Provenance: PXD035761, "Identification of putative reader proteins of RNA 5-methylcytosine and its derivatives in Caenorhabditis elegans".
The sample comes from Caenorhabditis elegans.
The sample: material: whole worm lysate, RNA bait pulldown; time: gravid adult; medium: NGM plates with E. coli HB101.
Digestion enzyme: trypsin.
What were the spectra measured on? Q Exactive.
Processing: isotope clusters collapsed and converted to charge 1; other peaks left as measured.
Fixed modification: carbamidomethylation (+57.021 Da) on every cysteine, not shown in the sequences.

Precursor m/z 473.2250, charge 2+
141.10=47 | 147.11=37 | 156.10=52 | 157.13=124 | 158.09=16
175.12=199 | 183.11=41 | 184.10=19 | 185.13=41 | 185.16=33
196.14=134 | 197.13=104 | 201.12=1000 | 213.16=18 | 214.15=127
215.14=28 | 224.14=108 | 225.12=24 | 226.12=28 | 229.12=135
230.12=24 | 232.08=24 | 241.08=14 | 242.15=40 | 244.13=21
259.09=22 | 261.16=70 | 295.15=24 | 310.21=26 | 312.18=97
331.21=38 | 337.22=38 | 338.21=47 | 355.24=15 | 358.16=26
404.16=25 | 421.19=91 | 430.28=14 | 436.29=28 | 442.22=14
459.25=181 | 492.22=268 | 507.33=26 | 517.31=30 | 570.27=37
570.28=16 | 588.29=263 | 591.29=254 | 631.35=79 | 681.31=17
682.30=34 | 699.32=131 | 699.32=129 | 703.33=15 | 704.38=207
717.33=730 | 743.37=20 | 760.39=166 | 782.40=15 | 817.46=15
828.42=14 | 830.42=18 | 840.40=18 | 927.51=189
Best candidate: DIEEFHR, firm
Share of listed intensity explained: 49% | Bonds covered: 6 of 6 | Observed mass: 944.435 Da
Ion assignments: 201.12 a(2), 717.33 y(5), 588.29 y(4), 175.12 y(1), 459.25 y(3), 229.12 b(2), 699.32 y(5)-H2O, 312.18 y(2), 358.16 b(3), 295.15 y(2)-NH3, 259.09 internal-EE, 830.42 y(6), 158.09 y(1)-NH3, 570.28 y(4)-H2O, 442.22 y(3)-NH3, 241.08 internal-EE-H2O